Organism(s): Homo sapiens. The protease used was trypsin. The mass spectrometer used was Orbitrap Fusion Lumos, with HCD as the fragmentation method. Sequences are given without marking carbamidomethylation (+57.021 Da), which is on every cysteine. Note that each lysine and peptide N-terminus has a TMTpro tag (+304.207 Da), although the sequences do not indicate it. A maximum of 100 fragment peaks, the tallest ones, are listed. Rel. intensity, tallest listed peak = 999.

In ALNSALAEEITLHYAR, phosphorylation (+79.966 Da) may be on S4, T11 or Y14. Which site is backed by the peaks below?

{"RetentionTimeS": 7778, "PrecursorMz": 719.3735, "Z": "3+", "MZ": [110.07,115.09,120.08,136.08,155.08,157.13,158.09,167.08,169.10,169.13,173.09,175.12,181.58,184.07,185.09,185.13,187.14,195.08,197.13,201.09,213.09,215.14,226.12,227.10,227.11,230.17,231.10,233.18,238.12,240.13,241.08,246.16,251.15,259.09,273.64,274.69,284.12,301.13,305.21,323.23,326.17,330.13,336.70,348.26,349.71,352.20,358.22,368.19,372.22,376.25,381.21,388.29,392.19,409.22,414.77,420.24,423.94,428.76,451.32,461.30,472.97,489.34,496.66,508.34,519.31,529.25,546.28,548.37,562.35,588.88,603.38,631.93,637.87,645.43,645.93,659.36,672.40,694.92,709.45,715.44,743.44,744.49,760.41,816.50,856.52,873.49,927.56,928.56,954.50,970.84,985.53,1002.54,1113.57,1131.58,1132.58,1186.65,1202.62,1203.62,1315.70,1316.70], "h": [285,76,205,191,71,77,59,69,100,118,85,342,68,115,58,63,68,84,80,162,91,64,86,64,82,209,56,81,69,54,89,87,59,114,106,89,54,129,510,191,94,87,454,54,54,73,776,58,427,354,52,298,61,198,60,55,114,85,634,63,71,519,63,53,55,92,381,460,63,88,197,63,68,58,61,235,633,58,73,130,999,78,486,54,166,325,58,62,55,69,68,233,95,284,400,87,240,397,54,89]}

The modification sits at S4, so the peptide is ALNS(+79.97)ALAEEITLHYAR. y6 at 760.41, y7 at 873.49 and y9 at 1131.58 can be matched with the modification on S4, but not with it on T11. Placement on S4 fits y4 at 546.28, y6 at 760.41 and y7 at 873.49; placement on Y14 does not.

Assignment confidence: near certain
Ions assigned: 175.12: y1 | 246.16: y2 | 409.22: y3 | 546.28: y4 | 273.64: y4(2+) | 659.36: y5 | 760.41: y6 | 873.49: y7 | 1002.54: y8 | 1131.58: y9 | 1202.62: y10 | 1315.70: y11 | 376.25: b1 | 489.34: b2 | 603.38: b3 | 954.50: b6 | 158.09: y1-NH3 | 392.19: y3-NH3 | 529.25: y4-NH3 | 1113.57: y9-H2O | 672.40: b4-H3PO4 | 743.44: b5-H3PO4 | 856.52: b6-H3PO4 | 927.56: b7-H3PO4 | 348.26: a1 | 157.13: AL-CO internal | 173.09: AE-CO internal | 185.13: AL internal | 187.14: IT-CO internal | 197.13: IT-H2O internal | 201.09: AE internal | 215.14: IT internal | 231.10: EE-CO internal | 241.08: EE-H2O internal | 251.15: LH internal | 259.09: EE internal | 301.13: HY internal | 330.13: AEE internal | 352.20: TLH internal | 110.07: Imm-H | 136.08: Imm-Y | 305.21: whole tag | 928.56: b7-H3PO4+i | 1132.58: y9+i